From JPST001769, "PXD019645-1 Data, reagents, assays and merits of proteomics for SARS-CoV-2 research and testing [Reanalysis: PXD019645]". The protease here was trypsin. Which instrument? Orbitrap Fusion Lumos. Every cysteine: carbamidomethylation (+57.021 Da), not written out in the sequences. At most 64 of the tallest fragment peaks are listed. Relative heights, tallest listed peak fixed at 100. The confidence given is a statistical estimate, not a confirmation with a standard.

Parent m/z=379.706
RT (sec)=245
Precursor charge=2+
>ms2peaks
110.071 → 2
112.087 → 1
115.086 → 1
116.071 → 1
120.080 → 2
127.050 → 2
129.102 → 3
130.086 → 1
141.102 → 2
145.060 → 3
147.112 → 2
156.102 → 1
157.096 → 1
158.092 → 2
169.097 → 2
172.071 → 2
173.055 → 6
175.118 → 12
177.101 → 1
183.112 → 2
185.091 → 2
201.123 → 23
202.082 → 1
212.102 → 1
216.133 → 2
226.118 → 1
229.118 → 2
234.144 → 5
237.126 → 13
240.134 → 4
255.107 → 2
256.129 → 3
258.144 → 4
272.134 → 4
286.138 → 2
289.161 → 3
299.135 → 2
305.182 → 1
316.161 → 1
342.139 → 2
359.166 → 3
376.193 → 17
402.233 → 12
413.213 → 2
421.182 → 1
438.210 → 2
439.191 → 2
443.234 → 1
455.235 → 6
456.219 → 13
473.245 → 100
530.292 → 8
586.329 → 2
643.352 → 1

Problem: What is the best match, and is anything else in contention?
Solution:
  DLGAPASK | 95%

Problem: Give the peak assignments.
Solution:
  129.10 y1-H2O
  130.09 y1-NH3
  147.11 y1
  201.12 a2
  216.13 y2-H2O
  226.12 internal-GAP
  229.12 b2
  234.14 y2
  240.13 internal-APA
  256.13 internal-PAS
  258.14 a3
  286.14 b3
  305.18 y3
  402.23 y4
  530.29 y6
Probable second peptide in the scan: NGIPSNR (2+), giving b2 172.07, y1 175.12, y2 289.16, y3 376.19, y4 473.25, y5 586.33, y6 643.35